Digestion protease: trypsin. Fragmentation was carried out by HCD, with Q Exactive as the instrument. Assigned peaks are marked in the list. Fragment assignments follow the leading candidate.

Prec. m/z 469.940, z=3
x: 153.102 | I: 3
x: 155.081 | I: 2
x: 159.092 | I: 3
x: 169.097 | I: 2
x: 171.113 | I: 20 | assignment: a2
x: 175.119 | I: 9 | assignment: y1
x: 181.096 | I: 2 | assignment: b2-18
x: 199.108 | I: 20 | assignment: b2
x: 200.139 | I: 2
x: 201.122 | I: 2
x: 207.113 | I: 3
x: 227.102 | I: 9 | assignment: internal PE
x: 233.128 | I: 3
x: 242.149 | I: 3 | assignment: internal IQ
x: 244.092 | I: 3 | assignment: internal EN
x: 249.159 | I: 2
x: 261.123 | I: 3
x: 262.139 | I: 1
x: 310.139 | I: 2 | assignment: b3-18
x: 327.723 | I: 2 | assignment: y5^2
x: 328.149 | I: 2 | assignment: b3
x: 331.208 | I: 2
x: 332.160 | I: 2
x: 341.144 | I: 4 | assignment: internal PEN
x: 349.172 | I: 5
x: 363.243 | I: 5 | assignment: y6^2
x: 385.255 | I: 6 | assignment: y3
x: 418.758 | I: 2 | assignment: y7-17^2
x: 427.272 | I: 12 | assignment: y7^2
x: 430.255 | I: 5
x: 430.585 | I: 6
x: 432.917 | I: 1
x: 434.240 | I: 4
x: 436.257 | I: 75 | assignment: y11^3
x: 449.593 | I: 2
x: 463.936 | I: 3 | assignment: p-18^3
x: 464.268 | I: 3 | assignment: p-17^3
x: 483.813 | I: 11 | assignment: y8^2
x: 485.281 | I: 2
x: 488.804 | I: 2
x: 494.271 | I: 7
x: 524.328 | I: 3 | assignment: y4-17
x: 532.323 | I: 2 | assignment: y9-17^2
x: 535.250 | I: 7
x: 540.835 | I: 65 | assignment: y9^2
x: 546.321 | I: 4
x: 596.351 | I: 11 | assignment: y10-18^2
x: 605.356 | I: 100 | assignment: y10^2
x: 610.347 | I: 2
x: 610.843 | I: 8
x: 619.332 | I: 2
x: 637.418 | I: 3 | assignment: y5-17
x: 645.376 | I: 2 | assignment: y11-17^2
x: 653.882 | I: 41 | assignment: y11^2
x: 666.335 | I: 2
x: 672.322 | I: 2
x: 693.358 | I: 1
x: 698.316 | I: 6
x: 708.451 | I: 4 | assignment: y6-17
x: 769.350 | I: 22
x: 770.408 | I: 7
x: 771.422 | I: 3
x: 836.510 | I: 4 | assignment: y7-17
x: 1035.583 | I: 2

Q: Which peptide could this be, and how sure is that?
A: TPENIQAIRPLR
Probability: 99%
Lower-ranked matches: none